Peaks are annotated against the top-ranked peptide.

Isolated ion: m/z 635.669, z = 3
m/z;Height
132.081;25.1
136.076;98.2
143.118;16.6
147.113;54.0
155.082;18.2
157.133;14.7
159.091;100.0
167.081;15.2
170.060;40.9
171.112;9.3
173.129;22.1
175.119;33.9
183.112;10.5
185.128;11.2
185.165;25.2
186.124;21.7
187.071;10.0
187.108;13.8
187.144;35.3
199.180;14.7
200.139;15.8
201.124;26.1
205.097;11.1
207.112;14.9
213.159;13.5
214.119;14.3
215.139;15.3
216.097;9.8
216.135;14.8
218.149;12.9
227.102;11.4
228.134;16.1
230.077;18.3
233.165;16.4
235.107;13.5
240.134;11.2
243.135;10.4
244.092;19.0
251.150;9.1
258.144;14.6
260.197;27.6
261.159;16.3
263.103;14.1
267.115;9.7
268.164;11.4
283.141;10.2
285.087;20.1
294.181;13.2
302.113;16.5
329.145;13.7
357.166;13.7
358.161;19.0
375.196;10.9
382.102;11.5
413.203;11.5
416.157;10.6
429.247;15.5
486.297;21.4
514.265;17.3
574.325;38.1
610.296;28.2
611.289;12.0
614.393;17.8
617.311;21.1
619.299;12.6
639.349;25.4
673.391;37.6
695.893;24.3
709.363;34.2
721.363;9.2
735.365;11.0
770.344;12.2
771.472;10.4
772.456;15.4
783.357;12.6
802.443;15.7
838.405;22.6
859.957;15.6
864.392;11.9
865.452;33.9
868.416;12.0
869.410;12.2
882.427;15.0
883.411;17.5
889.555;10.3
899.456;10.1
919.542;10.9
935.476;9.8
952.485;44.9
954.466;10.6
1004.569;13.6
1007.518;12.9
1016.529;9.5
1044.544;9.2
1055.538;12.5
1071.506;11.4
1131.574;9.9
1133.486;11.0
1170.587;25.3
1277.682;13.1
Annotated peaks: 159.091 (Imm-W); 147.113 (y1); 610.296 (b5-H2O); 260.197 (y2); 639.349 (y10^2); 695.893 (y11^2); 486.297 (y4); 614.393 (y5); 883.411 (b7-H2O); 302.113 (b2); 802.443 (y13^2); 859.957 (y14^2); 329.145 (int(DNV)); 1004.569 (y8); 1277.682 (y10); 611.289 (b5-NH3); 416.157 (b3); 889.555 (y7)
Top candidate: WDNVLSWDFKKPEIK
Est. probability: 0.99
Close rivals: none close
Mods: none | Formula: C91H133N21O24 | Monoisotopic mass: 1903.9832 Da | Share of listed intensity explained: 23% | Bond coverage: 11 of 14 | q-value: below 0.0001 | Measured neutral mass: 1903.985 Da | Order not fixed by the main ion series: S6-W7, F9-K10, P12-E13

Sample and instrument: This sample is of Maribacter sp. MAR_2009_72 origin. The sample: strain: MAR_2009_72 (DSM 29384); material: cells; medium: HaHa_100V with 0.3 g/L casamino acids; treatment: galactose; dose: 2 g/L; time: harvest at OD600 0.25. The proteins had been digested by trypsin. Acquired on Q Exactive HF with HCD.